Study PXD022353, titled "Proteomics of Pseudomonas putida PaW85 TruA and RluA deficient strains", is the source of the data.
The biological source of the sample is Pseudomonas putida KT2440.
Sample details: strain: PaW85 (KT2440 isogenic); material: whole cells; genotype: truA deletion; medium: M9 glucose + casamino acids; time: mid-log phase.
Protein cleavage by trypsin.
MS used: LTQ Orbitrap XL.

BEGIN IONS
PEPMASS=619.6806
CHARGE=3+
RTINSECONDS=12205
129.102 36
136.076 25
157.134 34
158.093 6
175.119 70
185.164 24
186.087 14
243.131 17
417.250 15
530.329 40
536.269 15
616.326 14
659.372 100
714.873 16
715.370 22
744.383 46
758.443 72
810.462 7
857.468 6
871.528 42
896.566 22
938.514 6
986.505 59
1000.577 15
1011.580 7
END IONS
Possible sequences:
  LRSQMQLELVEIIER	99%
Mods: none | Elemental formula: C80H141N23O25S | Bond coverage: 9 of 14 | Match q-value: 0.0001 | Protein: Spermidine/putrescine import ATP-binding protein PotA (spuF, Q88CK1) | Residues: 187-201 | Protein's organism: Pseudomonas putida | Precursor neutral mass: 1856.020 Da
Marked peaks: y5 = 659.372; y6 = 758.443; y1 = 175.119; b8 = 986.505; b6 = 744.383; y7 = 871.528; y4 = 530.329; y8 = 1000.577; y3 = 417.250; b5 = 616.326; y1-NH3 = 158.093; b7 = 857.468